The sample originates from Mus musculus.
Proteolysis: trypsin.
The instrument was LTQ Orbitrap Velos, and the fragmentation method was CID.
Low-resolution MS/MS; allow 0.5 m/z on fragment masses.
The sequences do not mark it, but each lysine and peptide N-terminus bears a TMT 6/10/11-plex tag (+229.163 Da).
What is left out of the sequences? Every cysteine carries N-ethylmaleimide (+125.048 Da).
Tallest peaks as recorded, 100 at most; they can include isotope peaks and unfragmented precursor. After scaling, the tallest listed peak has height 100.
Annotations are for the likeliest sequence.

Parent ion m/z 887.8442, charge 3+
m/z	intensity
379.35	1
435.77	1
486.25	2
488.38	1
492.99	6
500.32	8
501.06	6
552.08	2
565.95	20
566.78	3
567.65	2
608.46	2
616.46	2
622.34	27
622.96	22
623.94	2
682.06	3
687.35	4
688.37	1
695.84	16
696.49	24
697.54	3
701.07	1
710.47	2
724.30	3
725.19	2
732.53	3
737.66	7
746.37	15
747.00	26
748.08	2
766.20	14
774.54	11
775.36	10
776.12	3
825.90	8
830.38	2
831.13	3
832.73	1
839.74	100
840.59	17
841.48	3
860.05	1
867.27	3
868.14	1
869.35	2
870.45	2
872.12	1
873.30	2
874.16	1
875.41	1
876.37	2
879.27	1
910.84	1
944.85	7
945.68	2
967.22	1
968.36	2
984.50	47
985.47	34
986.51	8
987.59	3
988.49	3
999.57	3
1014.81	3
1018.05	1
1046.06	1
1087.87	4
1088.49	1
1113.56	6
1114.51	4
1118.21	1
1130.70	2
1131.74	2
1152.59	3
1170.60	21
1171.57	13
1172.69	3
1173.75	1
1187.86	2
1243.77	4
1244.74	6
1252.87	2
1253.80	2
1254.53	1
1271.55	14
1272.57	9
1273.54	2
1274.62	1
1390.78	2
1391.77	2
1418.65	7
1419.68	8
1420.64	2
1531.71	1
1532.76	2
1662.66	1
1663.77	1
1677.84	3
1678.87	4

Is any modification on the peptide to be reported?
Nope.

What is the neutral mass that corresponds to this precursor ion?
M = (m/z − 1.00728) × 3 = 2660.511 Da.

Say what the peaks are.
y6 = 687.35, y9 +PIS = 984.50, y10 +E = 1113.56, y11 +G = 1170.60, y12 +T = 1271.55, y13 +F = 1418.65, b5 = 999.57, b5(2+) = 500.32, b6 +M = 1130.70, b6(2+) = 565.95, b7 +L = 1243.77, b7(2+) = 622.34, b8(2+) +F = 695.84, b9(2+) +T = 746.37, b11 +GE = 1677.84, b11(2+) = 839.74, b16(2+) = 1087.87, b18(2+) +EA = 1187.86, b10-H2O(2+) or y14(2+) = 766.20, y6 M+1 = 688.37, y9 M+1 = 985.47, y10 M+1 = 1114.51, b6 M+1 = 1131.74, y11 M+1 = 1171.57, y12 M+1 = 1272.57

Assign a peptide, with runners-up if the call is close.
{"KVALEMLFTGEPISAQEALR": "high"}

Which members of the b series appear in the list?
b5, b6, b7, b8, b9, b11, b16 and b18.

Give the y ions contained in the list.
y6, y9, y10, y11, y12 and y13.